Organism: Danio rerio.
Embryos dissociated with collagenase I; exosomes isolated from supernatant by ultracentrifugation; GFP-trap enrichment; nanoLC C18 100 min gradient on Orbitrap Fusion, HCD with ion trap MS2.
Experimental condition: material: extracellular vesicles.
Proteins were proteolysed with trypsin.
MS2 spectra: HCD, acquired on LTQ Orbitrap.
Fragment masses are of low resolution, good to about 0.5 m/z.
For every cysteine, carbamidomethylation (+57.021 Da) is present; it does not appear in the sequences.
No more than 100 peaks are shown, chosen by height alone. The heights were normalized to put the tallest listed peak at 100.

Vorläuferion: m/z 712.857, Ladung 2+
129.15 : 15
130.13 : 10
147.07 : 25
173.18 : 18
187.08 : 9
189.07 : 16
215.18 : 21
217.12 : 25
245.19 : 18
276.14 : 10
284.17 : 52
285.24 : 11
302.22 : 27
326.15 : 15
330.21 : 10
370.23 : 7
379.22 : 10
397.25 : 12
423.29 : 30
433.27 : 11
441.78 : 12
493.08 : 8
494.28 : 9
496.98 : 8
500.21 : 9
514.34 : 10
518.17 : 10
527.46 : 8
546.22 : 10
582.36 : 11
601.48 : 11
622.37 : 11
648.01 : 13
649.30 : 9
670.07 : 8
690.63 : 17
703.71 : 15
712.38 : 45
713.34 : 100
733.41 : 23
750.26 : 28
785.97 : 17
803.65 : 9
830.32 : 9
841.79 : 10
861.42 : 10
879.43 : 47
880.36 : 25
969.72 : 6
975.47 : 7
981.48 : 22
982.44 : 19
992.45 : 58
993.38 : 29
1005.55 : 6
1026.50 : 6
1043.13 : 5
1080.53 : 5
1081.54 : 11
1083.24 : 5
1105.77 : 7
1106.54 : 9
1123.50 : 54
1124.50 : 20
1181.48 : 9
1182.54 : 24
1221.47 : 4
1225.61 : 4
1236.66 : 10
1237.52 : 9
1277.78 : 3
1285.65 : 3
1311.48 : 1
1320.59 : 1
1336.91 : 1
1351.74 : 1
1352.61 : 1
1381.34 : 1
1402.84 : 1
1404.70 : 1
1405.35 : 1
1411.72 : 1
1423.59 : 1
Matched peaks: y1 (147.07), y2 (276.14), y3 (423.29), y4 (494.28), y5 (622.37), y6 (750.26), y7 (879.43), y8 (992.45), y8²⁺ (496.98), y9 (1123.50), y10 (1236.66), b2 (189.07), b3 (302.22), b4 (433.27), b5 (546.22), y1-H2O (129.15), y7-H2O (861.42), y8-NH3 (975.47), y9-NH3 (1106.54), y11-NH3 (1320.59), b3-H2O (284.17), precursor-H2O²⁺ (703.71), y7 iso1 (880.36), y8 iso1 (993.38), y9 iso1 (1124.50), y10 iso1 (1237.52)
Sequence: STLMLEQQAFEK (confidence 0.99)
Mods: none; Monoisotopic mass: 1423.7017 Da; Backbone bonds with an ion: 10 of 11; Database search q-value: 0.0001; Source protein: Transformation/transcription domain-associated protein (trrap, A0A0R4ITC5); Organism: Danio rerio; Residues whose order the peaks leave open: S1-T2